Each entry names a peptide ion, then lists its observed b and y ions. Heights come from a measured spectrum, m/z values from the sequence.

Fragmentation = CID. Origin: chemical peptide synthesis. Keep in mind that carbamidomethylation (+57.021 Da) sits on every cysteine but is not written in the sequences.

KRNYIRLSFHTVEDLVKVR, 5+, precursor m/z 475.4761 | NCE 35
137.597	1	y2^2
143.105	1	b2^2
167.788	1	y4^3
175.119	8	y1
188.108	1	b4^3
201.645	4	y3^2
225.803	1	b5^3
251.179	4	y4^2
274.187	20	y2
277.836	1	b6^3
285.203	1	b2
307.721	80	y5^2
315.531	1	b7^3
338.200	2	b5^2
353.545	5	y9^3
365.235	10	y6^2
393.565	9	b9^3
399.231	5	y10^3
399.246	5	b3
402.282	83	y3
416.251	4	b6^2
429.756	45	y7^2
439.251	31	b10^3
448.254	6	y11^3
501.351	18	y4
514.959	2	y13^3
529.814	43	y9^2
548.970	10	b13^3
587.313	100	b14^3
589.843	26	b9^2
598.343	7	y10^2
614.435	5	y5
625.008	12	b15^3
658.373	21	b10^2
675.394	2	b5
700.729	1	b17^3
708.897	1	b11^2
729.462	4	y6
749.090	1	y18^3
758.431	1	b12^2
771.936	1	y13^2
849.986	1	y14^2
858.504	2	y7
880.466	3	b14^2
937.008	3	b15^2
957.573	1	y8
1178.679	1	b9

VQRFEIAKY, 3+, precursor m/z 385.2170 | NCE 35
182.081	4	y1
191.110	1	y3^2
192.621	1	b3^2
228.134	5	b2
247.652	4	y4^2
266.156	2	b4^2
310.176	2	y2
312.174	1	y5^2
330.677	18	b5^2
381.213	1	y3
422.737	1	b7^2
463.758	58	y7^2
486.785	2	b8^2
494.297	16	y4
527.788	100	y8^2
531.304	1	b4
623.340	2	y5
660.346	5	b5
770.408	1	y6
773.430	1	b6
844.468	3	b7

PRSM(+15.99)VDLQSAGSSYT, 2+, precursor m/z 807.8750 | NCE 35
254.161	4	b2
283.129	6	y2
341.193	1	b3
370.161	3	y3
408.208	1	b7^2
457.193	6	y4
472.237	3	b8^2
488.229	7	b4
514.214	15	y5
515.753	4	b9^2
551.271	4	b10^2
579.782	8	b11^2
585.251	15	y6
587.297	27	b5
623.298	14	b12^2
666.814	31	b13^2
672.284	34	y7
702.324	64	b6
748.346	59	b14^2
759.349	4	y14^2
800.342	6	y8
815.408	17	b7
913.426	26	y9
943.467	100	b8
1028.453	4	y10
1030.499	29	b9
1101.536	78	b10
1127.521	2	y11
1158.557	26	b11
1245.589	20	b12
1274.557	1	y12
1332.621	13	b13
1361.589	5	y13
1495.685	1	b14

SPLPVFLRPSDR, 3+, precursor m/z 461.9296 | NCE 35
175.119	2	y1
185.092	5	b2
298.176	10	b3
315.670	1	y5^2
372.212	1	y6^2
377.178	1	y3
395.229	1	b4
445.746	1	y7^2
474.231	1	y4
494.297	1	b5
495.280	2	y8^2
504.305	1	b9^2
543.806	100	y9^2
600.348	32	y10^2
605.335	2	b11^2
630.332	1	y5
648.875	2	y11^2
754.450	1	b7
910.551	1	b8

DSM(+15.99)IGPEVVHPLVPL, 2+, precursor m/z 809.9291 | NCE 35
229.155	8	y2
328.223	2	y3
350.102	10	b3
437.281	1	y8^2
441.307	2	y4
463.186	5	b4
520.207	11	b5
538.360	5	y5
541.253	1	b10^2
550.329	1	y10^2
578.840	1	y11^2
617.260	1	b6
635.382	1	y12^2
646.321	6	b12^2
675.419	18	y6
695.855	25	b13^2
708.900	4	y13^2
744.382	18	b14^2
746.303	6	b7
752.416	17	y14^2
774.487	12	y7
845.371	6	b8
873.556	9	y8
944.439	15	b9
1002.598	2	y9
1081.498	8	b10
1099.651	32	y10
1156.672	41	y11
1178.551	1	b11
1269.757	7	y12
1291.635	4	b12
1390.703	100	b13
1487.756	1	b14

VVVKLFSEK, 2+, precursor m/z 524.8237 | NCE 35
147.113	1	y1
199.144	31	b2
213.657	1	b4^2
270.199	1	b5^2
276.155	2	y2
298.213	16	b3
312.174	1	y5^2
363.187	13	y3
376.221	3	y6^2
387.250	1	b7^2
425.755	92	y7^2
475.289	29	y8^2
510.256	28	y4
539.392	8	b5
623.340	56	y5
686.460	10	b6
751.435	44	y6
773.492	3	b7
850.503	100	y7
902.535	16	b8
949.572	3	y8

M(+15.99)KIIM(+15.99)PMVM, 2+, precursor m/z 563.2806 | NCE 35
249.127	5	y2
276.138	2	b2
325.174	1	b5^2
373.701	1	b6^2
380.167	3	y3
389.222	5	b3
439.221	11	b7^2
477.220	3	y4
488.755	100	b8^2
502.306	18	b4
624.255	17	y5
649.341	1	b5
737.339	1	y6
746.394	6	b6
850.424	2	y7
877.434	10	b7
976.503	20	b8
978.518	1	y8

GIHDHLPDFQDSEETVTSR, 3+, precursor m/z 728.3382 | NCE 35
212.103	1	b4^2
262.151	7	y2
282.161	1	y5^2
308.172	5	b3
337.174	2	b6^2
363.199	31	y3
411.204	5	y7^2
423.199	5	b4
443.214	22	b8^2
462.267	28	y4
512.233	10	y9^2
516.749	36	b9^2
560.258	12	b5
563.315	65	y5
576.262	13	y10^2
580.778	76	b10^2
638.291	84	b11^2
649.797	22	y11^2
673.342	96	b6
681.807	28	b12^2
692.357	100	y6
707.310	24	y12^2
746.329	67	b13^2
755.836	44	y13^2
770.394	10	b7
810.850	82	b14^2
812.378	25	y14^2
821.400	53	y7
861.374	56	b15^2
885.421	25	b8
908.432	70	y8
910.908	34	b16^2
938.421	18	y16^2
961.432	52	b17^2
1004.948	13	b18^2
1006.951	31	y17^2
1023.459	73	y9
1032.490	24	b9
1063.493	2	y18^2
1151.517	11	y10
1160.548	9	b10
1275.575	6	b11
1298.586	6	y11
1362.607	1	b12
1413.613	3	y12
1491.650	1	b13
1510.666	1	y13
1623.750	1	y14

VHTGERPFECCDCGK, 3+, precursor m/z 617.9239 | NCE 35
169.595	1	b3^2
198.106	1	b4^2
204.134	1	y2
237.135	21	b2
240.100	1	y4^2
262.627	1	b5^2
320.115	3	y5^2
338.182	2	b3
364.165	14	y3
389.204	1	b7^2
395.204	1	b4
400.130	1	y6^2
464.652	1	y7^2
479.192	1	y4
524.246	1	b5
527.259	1	b9^2
538.186	1	y8^2
586.712	4	y9^2
607.275	1	b10^2
639.223	1	y5
664.763	2	y10^2
680.347	1	b6
687.290	1	b11^2
729.284	1	y11^2
744.803	4	b12^2
757.795	38	y12^2
777.400	1	b7
808.319	100	y13^2
824.819	1	b13^2
853.329	4	b14^2
876.848	1	y14^2
924.469	1	b8
928.296	1	y7
1053.511	1	b9
1075.364	1	y8
1172.417	1	y9
1213.542	1	b10
1328.518	1	y10
1488.599	1	b12
1514.582	1	y12

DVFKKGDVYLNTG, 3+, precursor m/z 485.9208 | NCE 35
177.087	4	y2
215.103	14	b2
291.130	1	y3
309.684	1	b5^2
338.195	1	b6^2
362.171	3	b3
395.708	9	b7^2
404.214	2	y4
483.748	1	y9^2
490.266	1	b4
526.774	20	b9^2
547.796	1	y10^2
567.277	1	y5
583.316	21	b10^2
618.361	2	b5
621.330	4	y11^2
640.338	100	b11^2
666.346	1	y6
675.382	5	b6
690.862	48	b12^2
781.373	1	y7
790.409	1	b7
838.394	8	y8
889.478	1	b8
1052.541	1	b9
1165.625	1	b10

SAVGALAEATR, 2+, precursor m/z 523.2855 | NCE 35
159.076	3	b2
175.119	6	y1
258.145	15	b3
274.145	1	y5^2
276.167	29	y2
315.166	6	b4
330.687	1	y6^2
347.204	26	y3
366.206	1	y7^2
386.203	30	b5
394.717	1	y8^2
444.251	100	y9^2
476.246	57	y4
479.769	1	y10^2
499.287	54	b6
547.283	97	y5
570.325	33	b7
660.367	63	y6
699.367	21	b8
731.405	18	y7
770.404	32	b9
788.426	83	y8
871.452	14	b10
887.495	15	y9